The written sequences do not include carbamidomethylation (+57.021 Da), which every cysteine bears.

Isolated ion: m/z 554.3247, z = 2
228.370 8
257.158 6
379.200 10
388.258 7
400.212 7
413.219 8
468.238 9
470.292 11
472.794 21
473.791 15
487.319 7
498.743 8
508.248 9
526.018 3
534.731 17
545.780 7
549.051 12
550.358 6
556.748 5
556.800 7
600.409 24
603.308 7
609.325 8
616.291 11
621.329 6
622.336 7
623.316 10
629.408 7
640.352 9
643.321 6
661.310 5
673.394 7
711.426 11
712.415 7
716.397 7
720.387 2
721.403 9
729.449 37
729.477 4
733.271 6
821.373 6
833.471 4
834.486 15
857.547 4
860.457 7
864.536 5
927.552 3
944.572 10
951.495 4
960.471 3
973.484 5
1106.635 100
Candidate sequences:
1. YSKEIVLQK: 0.99
Molecular formula: C51H86N12O15
Calculated mass: 1106.6336 Da
Source protein: Single-stranded DNA-binding protein (ssb, P0C118)
Interpreted peaks: b3 at 379.200, y3 at 388.258, y4-NH3 at 470.292, y8^2+ at 472.794, y4 at 487.319, b4 at 508.248, y5 at 600.409, b5-H2O at 603.308, b5 at 621.329, y6-H2O at 711.426, y6-NH3 at 712.415, b6 at 720.387, y6 at 729.449, b7 at 833.471, y7 at 857.547, y8-NH3 at 927.552, y8 at 944.572

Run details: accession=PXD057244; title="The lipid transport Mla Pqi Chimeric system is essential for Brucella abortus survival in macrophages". Sampled organism(s): Brucella abortus. The protein sample was treated with trypsin for digestion. Source instrument: timsTOF Pro.